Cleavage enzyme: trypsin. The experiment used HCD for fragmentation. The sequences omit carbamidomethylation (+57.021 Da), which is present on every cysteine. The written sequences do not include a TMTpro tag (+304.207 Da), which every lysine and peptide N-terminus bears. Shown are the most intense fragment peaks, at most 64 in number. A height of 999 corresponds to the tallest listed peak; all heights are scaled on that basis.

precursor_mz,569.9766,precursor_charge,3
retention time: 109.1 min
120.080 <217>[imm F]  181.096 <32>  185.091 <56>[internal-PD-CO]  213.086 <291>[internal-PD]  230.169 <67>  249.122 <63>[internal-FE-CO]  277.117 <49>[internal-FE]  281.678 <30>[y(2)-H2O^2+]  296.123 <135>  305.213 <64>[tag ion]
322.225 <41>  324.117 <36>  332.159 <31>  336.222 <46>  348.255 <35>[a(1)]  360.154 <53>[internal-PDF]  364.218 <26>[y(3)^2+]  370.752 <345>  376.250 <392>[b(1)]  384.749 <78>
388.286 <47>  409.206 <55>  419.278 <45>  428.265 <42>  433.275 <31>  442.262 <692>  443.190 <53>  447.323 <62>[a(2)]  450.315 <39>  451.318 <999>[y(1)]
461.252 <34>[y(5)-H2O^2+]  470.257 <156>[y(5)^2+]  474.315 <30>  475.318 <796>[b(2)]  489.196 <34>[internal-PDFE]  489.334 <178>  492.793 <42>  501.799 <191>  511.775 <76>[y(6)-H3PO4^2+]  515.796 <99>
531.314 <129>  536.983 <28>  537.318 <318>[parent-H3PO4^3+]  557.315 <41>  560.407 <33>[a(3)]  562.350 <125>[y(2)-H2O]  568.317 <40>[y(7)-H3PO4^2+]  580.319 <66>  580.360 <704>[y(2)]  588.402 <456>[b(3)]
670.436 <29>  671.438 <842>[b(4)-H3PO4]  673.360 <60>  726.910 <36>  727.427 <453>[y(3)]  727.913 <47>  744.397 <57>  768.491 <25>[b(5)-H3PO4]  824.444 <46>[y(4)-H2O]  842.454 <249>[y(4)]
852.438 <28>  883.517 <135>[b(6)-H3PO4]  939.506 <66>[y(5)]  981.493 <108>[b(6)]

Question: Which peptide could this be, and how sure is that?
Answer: AVIT(+79.97)PDFEK - 99%

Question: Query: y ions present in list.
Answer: y1, y2, y3, y4 and y5.

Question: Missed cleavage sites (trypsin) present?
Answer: It has none.